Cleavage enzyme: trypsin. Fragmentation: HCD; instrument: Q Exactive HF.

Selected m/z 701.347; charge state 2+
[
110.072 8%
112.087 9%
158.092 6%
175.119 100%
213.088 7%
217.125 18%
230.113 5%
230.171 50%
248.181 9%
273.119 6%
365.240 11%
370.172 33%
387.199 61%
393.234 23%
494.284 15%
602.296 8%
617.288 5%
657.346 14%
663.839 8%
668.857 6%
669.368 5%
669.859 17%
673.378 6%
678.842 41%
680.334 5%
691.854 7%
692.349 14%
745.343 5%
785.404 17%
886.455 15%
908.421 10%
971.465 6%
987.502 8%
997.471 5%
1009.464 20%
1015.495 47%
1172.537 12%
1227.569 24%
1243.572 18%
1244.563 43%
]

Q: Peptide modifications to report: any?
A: Yes. Present: a TMT 6/10/11-plex tag on the N-terminus.

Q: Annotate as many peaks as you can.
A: immonium R-NH3 (112.09); y_1-NH3 (158.09); y_1 (175.12); internal-PD (213.09); internal-QT (230.11); whole tag (230.17); y_2-NH3 (273.12); a_1 (365.24); y_3-NH3 (370.17); y_3 (387.20); b_1 (393.23); b_2 (494.28); y_5 (617.29); b_3 (657.35); precursor-H2O++ (692.35); y_6 (745.34); b_4 (785.40); b_5 (886.46); y_7 (908.42); a_6 (987.50); b_6-H2O (997.47); y_8 (1009.46); b_6 (1015.50); b_8 (1227.57)

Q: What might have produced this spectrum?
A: [TMT6plex]-YTYQTEPDR (prob. 99%)

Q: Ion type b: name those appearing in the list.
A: b1, b2, b3, b4, b5, b6 and b8.

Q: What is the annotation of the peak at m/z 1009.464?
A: The signal at m/z 1009.464 is annotated y_8: the last 8 residues (TYQTEPDR), charge 1+.

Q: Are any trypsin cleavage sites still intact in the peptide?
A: Zero.